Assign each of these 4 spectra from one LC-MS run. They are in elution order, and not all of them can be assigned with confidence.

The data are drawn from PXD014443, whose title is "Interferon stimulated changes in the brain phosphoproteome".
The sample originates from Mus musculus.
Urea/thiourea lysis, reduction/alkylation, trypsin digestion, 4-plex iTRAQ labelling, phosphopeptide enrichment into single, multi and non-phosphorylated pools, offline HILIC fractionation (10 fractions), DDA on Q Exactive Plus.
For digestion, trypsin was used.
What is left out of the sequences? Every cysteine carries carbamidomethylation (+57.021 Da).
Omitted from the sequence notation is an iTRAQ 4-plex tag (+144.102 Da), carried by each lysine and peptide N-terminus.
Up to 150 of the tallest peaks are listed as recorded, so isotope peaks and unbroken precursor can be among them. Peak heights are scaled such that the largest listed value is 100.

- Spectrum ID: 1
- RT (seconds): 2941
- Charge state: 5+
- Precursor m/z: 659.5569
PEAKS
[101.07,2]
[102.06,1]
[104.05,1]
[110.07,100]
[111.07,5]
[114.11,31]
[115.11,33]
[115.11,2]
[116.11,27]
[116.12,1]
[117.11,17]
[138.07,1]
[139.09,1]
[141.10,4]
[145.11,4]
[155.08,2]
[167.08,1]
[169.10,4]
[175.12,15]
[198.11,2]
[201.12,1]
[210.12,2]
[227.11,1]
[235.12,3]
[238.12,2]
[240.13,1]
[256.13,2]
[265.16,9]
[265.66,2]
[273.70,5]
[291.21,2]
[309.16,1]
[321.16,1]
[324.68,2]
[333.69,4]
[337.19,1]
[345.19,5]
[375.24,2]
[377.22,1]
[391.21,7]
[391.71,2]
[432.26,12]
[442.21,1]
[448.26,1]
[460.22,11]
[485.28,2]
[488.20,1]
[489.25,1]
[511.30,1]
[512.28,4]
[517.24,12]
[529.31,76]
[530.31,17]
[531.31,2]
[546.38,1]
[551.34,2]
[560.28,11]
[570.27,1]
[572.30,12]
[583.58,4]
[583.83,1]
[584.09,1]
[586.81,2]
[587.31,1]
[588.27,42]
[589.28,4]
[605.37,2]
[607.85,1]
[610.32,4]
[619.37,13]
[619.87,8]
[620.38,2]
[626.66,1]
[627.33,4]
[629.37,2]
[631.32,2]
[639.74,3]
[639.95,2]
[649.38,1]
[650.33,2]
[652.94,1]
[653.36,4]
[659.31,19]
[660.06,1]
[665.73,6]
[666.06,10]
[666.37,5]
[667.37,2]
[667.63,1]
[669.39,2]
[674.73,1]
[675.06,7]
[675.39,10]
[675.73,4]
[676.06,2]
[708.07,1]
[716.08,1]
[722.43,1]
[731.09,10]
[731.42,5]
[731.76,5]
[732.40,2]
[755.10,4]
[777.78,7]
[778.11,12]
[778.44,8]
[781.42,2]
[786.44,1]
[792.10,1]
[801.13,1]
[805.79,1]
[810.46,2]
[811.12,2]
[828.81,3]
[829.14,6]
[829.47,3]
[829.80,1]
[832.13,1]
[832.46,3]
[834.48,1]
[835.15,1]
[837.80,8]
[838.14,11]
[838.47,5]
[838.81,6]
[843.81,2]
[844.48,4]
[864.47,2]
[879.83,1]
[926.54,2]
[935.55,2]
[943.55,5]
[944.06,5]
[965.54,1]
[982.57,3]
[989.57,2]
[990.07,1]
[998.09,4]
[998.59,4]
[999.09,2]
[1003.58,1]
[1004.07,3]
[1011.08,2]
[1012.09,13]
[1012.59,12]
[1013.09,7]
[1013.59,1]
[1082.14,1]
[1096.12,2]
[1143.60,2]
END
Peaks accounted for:
imm. H: 110.07
y5: 529.31
reporter ion: 115.11
reporter ion: 114.11
reporter ion: 116.11
reporter ion: 117.11
y5 isotope: 530.31
y1: 175.12
b16^2: 1012.09
b9^2: 619.37
y4: 432.26
b16^2 isotope: 1012.59
b16^3 isotope: 675.39
b18^3: 731.09
y5^2: 265.16
b9^2 isotope: 619.87
b16^2 2nd isotope: 1013.09
b6^2: 391.21
b16^3: 675.06
y6: 666.37
b15^2 isotope: 944.06
b15^2: 943.55
b18^3 isotope: 731.42
b18^3 2nd isotope: 731.76
imm. H isotope: 111.07
b5: 653.36
int. PA: 169.10
cleaved tag: 145.11
b16^3 2nd isotope: 675.73
y6^2: 333.69
int. PA-CO: 141.10
y5-NH3: 512.28
b16-NH3^2 isotope: 1004.07
int. HP: 235.12
reporter ion: 115.11
y12-H3PO4^2: 586.81
int. PGT-H2O: 238.12
b6: 781.42
y5 2nd isotope: 531.31
b6^2 isotope: 391.71
int. PG: 155.08
b9^2 2nd isotope: 620.38
y6 isotope: 667.37
int. PGT: 256.13
b15^3: 629.37
imm. Q: 101.07
y5^2 isotope: 265.66
y8: 864.47
y3: 375.24
b18^2: 1096.12
y6-H2O^2: 324.68
b16^3 3rd isotope: 676.06
b16^2 3rd isotope: 1013.59
int. PAA: 240.13
b16-NH3^2: 1003.58
reporter ion: 116.12
int. TV: 201.12
b8: 965.54
y5-H2O: 511.30
y12-H3PO4^2 isotope: 587.31
int. PIRPGQ: 649.38
Match: RGHSAQIAKPIRPGQHPAAS[Phospho]PTHPGTVR as its M+1 isotope (prob. 0.90)
Mods: phosphorylation on S20 | Theoretical neutral mass: 3291.7458 Da | Backbone bonds with an ion: 13 of 27 | Taxon: Mus musculus | Measured neutral mass: 3292.748 Da (M+1 peak)

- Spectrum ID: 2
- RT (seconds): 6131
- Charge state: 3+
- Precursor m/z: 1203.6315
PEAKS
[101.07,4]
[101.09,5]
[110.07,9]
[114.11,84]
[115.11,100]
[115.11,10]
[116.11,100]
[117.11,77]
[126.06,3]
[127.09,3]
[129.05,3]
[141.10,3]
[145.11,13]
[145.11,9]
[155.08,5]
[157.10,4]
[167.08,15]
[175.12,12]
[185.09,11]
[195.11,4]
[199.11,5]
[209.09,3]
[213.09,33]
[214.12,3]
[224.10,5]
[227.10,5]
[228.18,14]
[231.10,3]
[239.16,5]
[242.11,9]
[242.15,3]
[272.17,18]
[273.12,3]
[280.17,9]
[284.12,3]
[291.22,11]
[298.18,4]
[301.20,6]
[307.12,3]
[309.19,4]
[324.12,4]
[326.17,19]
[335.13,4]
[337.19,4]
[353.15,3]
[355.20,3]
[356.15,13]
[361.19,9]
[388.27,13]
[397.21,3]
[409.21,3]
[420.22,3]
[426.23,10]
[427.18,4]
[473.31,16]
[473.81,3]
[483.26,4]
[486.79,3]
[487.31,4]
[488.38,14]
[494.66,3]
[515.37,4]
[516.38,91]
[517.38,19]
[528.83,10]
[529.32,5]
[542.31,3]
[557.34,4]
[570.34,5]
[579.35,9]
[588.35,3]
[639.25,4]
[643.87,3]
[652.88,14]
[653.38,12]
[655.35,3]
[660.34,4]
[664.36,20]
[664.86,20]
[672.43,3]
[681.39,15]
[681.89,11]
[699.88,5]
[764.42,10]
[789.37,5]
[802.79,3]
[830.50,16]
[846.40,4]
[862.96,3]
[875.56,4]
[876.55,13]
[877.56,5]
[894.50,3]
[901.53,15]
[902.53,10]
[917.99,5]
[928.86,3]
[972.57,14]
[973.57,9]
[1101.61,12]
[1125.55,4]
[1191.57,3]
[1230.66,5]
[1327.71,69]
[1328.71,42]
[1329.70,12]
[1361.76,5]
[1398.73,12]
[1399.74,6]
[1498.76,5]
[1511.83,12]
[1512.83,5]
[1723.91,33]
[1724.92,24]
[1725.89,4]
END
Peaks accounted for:
reporter ion: 116.11
reporter ion: 115.11
b2: 516.38
reporter ion: 114.11
reporter ion: 117.11
y11: 1327.71
y11 isotope: 1328.71
int. PD: 213.09
y15: 1723.91
y15 isotope: 1724.92
y11^2 isotope: 664.86
y11^2: 664.36
b2 isotope: 517.38
int. PDL: 326.17
y6: 830.50
y7: 901.53
int. PS-H2O: 167.08
b11-H3PO4^2: 681.39
b10-H3PO4^2: 652.88
y8: 972.57
a2: 488.38
y2: 388.27
int. PEE: 356.15
b6-H3PO4: 876.55
cleaved tag: 145.11
b10-H3PO4^2 isotope: 653.38
y13: 1511.83
y9: 1101.61
y12: 1398.73
b11-H3PO4^2 isotope: 681.89
int. PS: 185.09
y1: 291.22
y7 isotope: 902.53
int. PSLQ: 426.23
reporter ion: 115.11
int. PSL-H2O: 280.17
y8 isotope: 973.57
int. GPS: 242.11
y12 isotope: 1399.74
y12^2: 699.88
int. GPS-H2O: 224.10
int. GP: 155.08
int. PT: 199.11
y10: 1230.66
b6-H3PO4 isotope: 877.56
int. PE: 227.10
b11-H3PO4: 1361.76
y13 isotope: 1512.83
int. PS-CO: 157.10
int. PSL: 298.18
int. PP: 195.11
imm. Q: 101.07
b7-H3PO4^2: 487.31
int. APEE: 427.18
y4: 672.43
b9-H3PO4^2: 588.35
int. GPSL: 355.20
int. GP-CO: 127.09
int. EGP: 284.12
y11-H2O^2: 655.35
int. PE-H2O: 209.09
int. PDLA: 397.21
y8^2: 486.79
y9-H2O^2: 542.31
int. TE: 231.10
int. LQ: 242.15
Match: VKPPPS[Phospho]PTTEGPSLQPDLAPEEAAGTQRPK as its M+1 isotope (prob. 0.90); alternatively VKPPPS[Phospho]PTTEGPSLQ[Deamidated]PDLAPEEAAGTQRPK (prob. 0.05)
Mods: phosphorylation on S6 | Theoretical neutral mass: 3606.8660 Da | Backbone bonds with an ion: 13 of 29 | Taxon: Mus musculus | Measured neutral mass: 3607.873 Da (M+1 peak)

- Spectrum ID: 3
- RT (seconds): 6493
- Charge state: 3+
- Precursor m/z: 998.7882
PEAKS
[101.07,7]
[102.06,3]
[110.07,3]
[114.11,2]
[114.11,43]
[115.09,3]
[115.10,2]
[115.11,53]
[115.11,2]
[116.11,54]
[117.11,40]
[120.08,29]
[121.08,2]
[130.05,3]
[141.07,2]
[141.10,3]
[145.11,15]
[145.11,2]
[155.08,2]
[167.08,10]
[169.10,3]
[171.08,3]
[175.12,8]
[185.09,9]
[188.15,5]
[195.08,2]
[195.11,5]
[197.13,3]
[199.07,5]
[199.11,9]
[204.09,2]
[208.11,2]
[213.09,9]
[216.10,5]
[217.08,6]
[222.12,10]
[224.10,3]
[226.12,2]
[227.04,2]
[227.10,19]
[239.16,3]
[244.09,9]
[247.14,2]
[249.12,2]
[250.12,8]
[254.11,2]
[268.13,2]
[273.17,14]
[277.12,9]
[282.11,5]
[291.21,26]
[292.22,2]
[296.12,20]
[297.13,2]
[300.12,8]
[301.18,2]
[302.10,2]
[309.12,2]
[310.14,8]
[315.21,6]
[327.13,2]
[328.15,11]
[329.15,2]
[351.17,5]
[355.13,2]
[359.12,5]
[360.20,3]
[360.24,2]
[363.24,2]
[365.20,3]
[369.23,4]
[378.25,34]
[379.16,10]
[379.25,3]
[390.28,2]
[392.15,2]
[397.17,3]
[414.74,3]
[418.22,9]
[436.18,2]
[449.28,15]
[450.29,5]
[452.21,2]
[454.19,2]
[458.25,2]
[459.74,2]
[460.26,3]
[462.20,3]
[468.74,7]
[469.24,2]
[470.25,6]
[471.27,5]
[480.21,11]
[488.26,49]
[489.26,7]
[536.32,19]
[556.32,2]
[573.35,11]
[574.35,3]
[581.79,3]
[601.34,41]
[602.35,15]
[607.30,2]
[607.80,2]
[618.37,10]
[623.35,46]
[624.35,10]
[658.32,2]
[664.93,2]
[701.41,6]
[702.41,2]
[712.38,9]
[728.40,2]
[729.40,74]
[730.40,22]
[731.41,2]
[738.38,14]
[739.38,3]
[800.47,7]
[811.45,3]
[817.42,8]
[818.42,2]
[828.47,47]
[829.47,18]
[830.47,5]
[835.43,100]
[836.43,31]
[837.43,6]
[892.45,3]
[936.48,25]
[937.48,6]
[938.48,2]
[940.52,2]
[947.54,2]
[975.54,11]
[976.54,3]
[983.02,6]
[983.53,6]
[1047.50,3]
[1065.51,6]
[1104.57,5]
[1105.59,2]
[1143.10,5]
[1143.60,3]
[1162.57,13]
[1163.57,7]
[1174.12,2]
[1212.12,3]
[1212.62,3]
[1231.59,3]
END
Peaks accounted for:
y7: 835.43
b5: 729.40
reporter ion: 116.11
reporter ion: 115.11
b3: 488.26
b6: 828.47
y5: 623.35
reporter ion: 114.11
b4: 601.34
reporter ion: 117.11
y2: 378.25
y7 isotope: 836.43
imm. F: 120.08
y1: 291.21
y8: 936.48
b5 isotope: 730.40
y4: 536.32
int. PE: 227.10
b6 isotope: 829.47
b4 isotope: 602.35
cleaved tag: 145.11
y3: 449.28
b1: 273.17
y6: 738.38
y10: 1162.57
b7: 975.54
a4: 573.35
int. PET: 328.15
y5 isotope: 624.35
int. FE: 277.12
int. PD-CO: 185.09
int. PD: 213.09
int. DGA: 244.09
int. TP: 199.11
y7^2: 418.22
b5-NH3: 712.38
int. PET-H2O: 310.14
int. PDS: 300.12
y7-H2O: 817.42
y10 isotope: 1163.57
y8^2: 468.74
b3 isotope: 489.26
imm. Q: 101.07
a6: 800.47
y9: 1065.51
a5: 701.41
int. DT: 217.08
y7 2nd isotope: 837.43
b3-H2O: 470.25
y8 isotope: 937.48
y3 isotope: 450.29
int. DGAD: 359.12
b6 2nd isotope: 830.47
int. DT-H2O: 199.07
int. SQ: 216.10
int. PDS-H2O: 282.11
b6-NH3: 811.45
y9-H2O: 1047.50
a3: 460.26
b2: 360.20
a4 isotope: 574.35
imm. E: 102.06
y10^2: 581.79
y2 isotope: 379.25
y11-H3PO4: 1231.59
y6 isotope: 739.38
y8-H2O^2: 459.74
y1 isotope: 292.22
b5 2nd isotope: 731.41
a7: 947.54
y8^2 isotope: 469.24
a5 isotope: 702.41
reporter ion: 114.11
y7-H2O isotope: 818.42
imm. F isotope: 121.08
y2-H2O: 360.24
int. EDG: 302.10
int. PET isotope: 329.15
int. FE-CO: 249.12
reporter ion: 115.10
int. VF: 247.14
y8 2nd isotope: 938.48
reporter ion: 115.11
int. FED: 392.15
Match: QSQIQVFEDGADTTS[Phospho]PETPDSSASK as its M+1 isotope (prob. 0.75); alternatively QSQIQVFEDGADT[Phospho]TSPETPDSSASK as its M+1 isotope (prob. 0.10); alternatively QSQIQVFEDGADTT[Phospho]SPETPDSSASK as its M+1 isotope (prob. 0.10)
Taxon: Mus musculus | Measured neutral mass: 2993.343 Da (M+1 peak)

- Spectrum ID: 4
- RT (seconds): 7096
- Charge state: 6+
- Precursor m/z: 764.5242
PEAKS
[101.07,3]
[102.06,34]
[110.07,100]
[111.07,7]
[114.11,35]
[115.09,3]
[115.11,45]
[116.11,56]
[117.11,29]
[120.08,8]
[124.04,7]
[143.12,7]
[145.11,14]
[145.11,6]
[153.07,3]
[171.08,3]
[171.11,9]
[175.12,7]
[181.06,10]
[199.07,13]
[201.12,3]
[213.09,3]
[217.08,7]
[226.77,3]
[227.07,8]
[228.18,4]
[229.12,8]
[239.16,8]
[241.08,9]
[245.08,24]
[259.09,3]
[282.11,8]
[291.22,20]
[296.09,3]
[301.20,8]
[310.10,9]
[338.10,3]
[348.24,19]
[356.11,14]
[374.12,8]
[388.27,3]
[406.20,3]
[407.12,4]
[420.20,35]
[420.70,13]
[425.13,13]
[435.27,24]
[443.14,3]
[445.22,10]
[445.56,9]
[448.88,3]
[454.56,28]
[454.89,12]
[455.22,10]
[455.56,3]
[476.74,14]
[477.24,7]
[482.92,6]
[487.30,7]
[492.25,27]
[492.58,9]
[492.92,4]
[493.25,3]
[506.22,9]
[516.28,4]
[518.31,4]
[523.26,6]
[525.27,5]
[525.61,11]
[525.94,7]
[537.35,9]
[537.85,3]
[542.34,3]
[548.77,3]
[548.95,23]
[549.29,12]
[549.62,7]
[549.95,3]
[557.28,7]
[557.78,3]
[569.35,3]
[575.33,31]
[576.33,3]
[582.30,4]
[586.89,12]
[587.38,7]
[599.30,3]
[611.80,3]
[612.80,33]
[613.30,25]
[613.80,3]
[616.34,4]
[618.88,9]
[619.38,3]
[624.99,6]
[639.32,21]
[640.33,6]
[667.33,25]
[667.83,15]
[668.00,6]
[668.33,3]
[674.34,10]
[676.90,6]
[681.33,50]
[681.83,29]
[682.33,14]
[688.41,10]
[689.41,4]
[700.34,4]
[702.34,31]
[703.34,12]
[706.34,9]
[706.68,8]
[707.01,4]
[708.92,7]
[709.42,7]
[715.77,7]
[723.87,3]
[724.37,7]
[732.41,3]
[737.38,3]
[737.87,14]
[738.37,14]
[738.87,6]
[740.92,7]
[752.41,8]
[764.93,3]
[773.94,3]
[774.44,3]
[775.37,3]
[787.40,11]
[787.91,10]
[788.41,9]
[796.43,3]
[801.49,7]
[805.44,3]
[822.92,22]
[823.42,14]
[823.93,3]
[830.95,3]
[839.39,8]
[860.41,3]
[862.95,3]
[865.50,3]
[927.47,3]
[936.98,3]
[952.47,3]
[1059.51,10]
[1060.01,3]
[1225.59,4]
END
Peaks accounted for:
imm. H: 110.07
reporter ion: 116.11
b12^2: 681.33
reporter ion: 115.11
b7^2: 420.20
reporter ion: 114.11
imm. E: 102.06
b11^2: 612.80
b6: 702.34
y5-CH4SO: 575.33
reporter ion: 117.11
b12^2 isotope: 681.83
b12^3: 454.56
b13^3: 492.25
b11^2 isotope: 613.30
y3: 435.27
int. ED: 245.08
b15^3: 548.95
b15^2: 822.92
y5: 639.32
y1: 291.22
y2: 348.24
b13^2: 737.87
b13^2 isotope: 738.37
b12^2 2nd isotope: 682.33
int. EED-H2O: 356.11
cleaved tag: 145.11
b8^2: 476.74
b15^2 isotope: 823.42
b7^2 isotope: 420.70
b6 isotope: 703.34
y9-CH4SO^2: 586.89
b15^3 isotope: 549.29
b12^3 isotope: 454.89
b14^2: 787.40
b14^3 isotope: 525.61
y6-CH4SO: 688.41
b14^2 isotope: 787.91
a6: 674.34
b12^3 2nd isotope: 455.22
b13^3 isotope: 492.58
b14^2 2nd isotope: 788.41
y8-CH4SO^2: 537.35
int. EE-H2O: 241.08
b19^3: 706.34
y9^2: 618.88
int. VA: 171.11
b4: 506.22
int. EED: 374.12
b7: 839.39
int. ED-H2O: 227.07
int. VE: 229.12
y6: 752.41
b19^3 isotope: 706.68
y11^2: 740.92
imm. H isotope: 111.07
y7-CH4SO: 801.49
int. VA-CO: 143.12
y11-CH4SO^2: 708.92
b14^3 2nd isotope: 525.94
b15^3 2nd isotope: 549.62
b8^2 isotope: 477.24
int. DVK: 487.30
int. ED-CO: 217.08
y11-CH4SO^2 isotope: 709.42
y9-CH4SO^2 isotope: 587.38
y5 isotope: 640.33
b18^3: 668.00
b17^3: 624.99
b13^2 2nd isotope: 738.87
b14^3: 525.27
y4-CH4SO: 518.31
b13^3 2nd isotope: 492.92
int. EDVK: 616.34
y6-CH4SO isotope: 689.41
y4: 582.30
b19^3 2nd isotope: 707.01
b13^3 3rd isotope: 493.25
y12-H2O^2: 796.43
y8-CH4SO^2 isotope: 537.85
b15^2 2nd isotope: 823.93
int. EE: 259.09
y8^2: 569.35
b15^3 3rd isotope: 549.95
y12^2: 805.44
y7: 865.50
b10^2: 548.77
y5-CH4SO isotope: 576.33
b17^2: 936.98
b11^2 2nd isotope: 613.80
int. IS: 201.12
y9^2 isotope: 619.38
b18^3 isotope: 668.33
y13^2: 862.95
b12^3 3rd isotope: 455.56
imm. Q: 101.07
y13-CH4SO^2: 830.95
y14^2: 927.47
b8: 952.47
Match: CGSGPVHISGQHLVAVEEDAES[Phospho]EDEDEEDVKLLGM[Oxidation]SGK as its M+1 isotope (prob. 0.99)
Mods: phosphorylation on S22 and oxidation on M35 | Theoretical neutral mass: 4580.0937 Da | Backbone bonds with an ion: 26 of 37 | Taxon: Mus musculus | Measured neutral mass: 4581.102 Da (M+1 peak)